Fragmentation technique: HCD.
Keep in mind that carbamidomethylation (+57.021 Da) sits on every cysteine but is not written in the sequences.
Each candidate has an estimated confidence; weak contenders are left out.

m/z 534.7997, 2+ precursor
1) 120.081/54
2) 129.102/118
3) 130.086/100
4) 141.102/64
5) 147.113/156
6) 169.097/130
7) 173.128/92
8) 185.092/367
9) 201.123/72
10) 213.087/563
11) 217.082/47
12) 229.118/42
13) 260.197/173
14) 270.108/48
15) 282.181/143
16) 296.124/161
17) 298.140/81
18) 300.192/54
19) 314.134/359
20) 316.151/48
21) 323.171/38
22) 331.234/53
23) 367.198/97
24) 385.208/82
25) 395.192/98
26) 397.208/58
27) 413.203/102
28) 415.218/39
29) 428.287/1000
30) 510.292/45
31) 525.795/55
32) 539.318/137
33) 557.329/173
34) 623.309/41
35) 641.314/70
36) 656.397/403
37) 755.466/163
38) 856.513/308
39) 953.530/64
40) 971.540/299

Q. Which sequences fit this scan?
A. PDTVVEPALK, 0.99

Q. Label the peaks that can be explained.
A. y1 = 147.113, y2 = 260.197, y3 = 331.234, y4 = 428.287, y5 = 557.329, y6 = 656.397, y7 = 755.466, y8 = 856.513, y9 = 971.540, b2 = 213.087, b3 = 314.134, b4 = 413.203, b6 = 641.314, y1-H2O = 129.102, y1-NH3 = 130.086, y5-H2O = 539.318, y9-H2O = 953.530, b3-H2O = 296.124, b4-H2O = 395.192, b6-H2O = 623.309, a2 = 185.092, a4 = 385.208, precursor-H2O(2+) = 525.795, internal-PA-CO = 141.102, internal-PA = 169.097, internal-TV-CO = 173.128, internal-TV = 201.123, internal-DT = 217.082, internal-VE = 229.118, internal-PAL = 282.181, internal-EPA = 298.140, internal-TVV = 300.192, internal-DTV = 316.151, internal-VEPA = 397.208, internal-DTVV = 415.218

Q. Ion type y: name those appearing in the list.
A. y1, y2, y3, y4, y5, y6, y7, y8 and y9.

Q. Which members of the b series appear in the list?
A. b2, b3, b4 and b6.

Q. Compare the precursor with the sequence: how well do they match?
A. Taking 534.8004 as the calculated m/z, the error equals -1.3 ppm.

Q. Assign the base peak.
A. The signal at m/z 428.287 is annotated y4: the last 4 residues (PALK), charge 1+.